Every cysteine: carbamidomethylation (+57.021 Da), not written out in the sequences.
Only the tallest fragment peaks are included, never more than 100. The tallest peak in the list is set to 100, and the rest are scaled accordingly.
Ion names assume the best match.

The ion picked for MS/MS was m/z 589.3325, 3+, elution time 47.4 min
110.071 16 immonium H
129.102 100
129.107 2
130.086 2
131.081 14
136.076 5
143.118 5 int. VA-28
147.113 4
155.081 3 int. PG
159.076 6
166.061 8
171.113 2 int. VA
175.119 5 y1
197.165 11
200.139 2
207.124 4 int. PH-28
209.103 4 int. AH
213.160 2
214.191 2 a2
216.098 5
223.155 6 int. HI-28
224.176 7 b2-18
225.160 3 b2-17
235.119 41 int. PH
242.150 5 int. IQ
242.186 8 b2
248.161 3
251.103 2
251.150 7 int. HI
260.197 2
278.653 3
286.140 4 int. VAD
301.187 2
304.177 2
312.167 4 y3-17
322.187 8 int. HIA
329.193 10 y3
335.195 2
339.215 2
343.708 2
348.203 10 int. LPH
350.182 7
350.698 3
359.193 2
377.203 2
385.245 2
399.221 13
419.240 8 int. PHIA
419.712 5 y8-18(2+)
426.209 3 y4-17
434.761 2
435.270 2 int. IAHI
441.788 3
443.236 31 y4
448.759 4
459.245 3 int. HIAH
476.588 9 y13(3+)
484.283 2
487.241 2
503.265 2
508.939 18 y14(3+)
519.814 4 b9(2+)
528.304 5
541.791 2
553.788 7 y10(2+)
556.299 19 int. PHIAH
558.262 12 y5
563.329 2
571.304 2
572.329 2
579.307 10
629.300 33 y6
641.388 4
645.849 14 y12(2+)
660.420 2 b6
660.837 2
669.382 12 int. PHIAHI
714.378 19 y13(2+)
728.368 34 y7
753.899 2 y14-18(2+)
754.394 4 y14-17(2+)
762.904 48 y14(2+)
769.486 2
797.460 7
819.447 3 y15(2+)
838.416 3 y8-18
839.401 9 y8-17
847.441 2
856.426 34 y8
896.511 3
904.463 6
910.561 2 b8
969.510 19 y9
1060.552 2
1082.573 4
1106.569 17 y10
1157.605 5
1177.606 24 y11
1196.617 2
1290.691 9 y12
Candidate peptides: {"KLPHIAHIQVADNPGR": "99%"}
Mass error: +0.5 ppm | Neutral mass: 1764.976 Da | Cleavage: one end was not made by the enzyme

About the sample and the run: The digesting enzyme was trypsin. MS/MS on Orbitrap Exploris 480, fragmentation by HCD.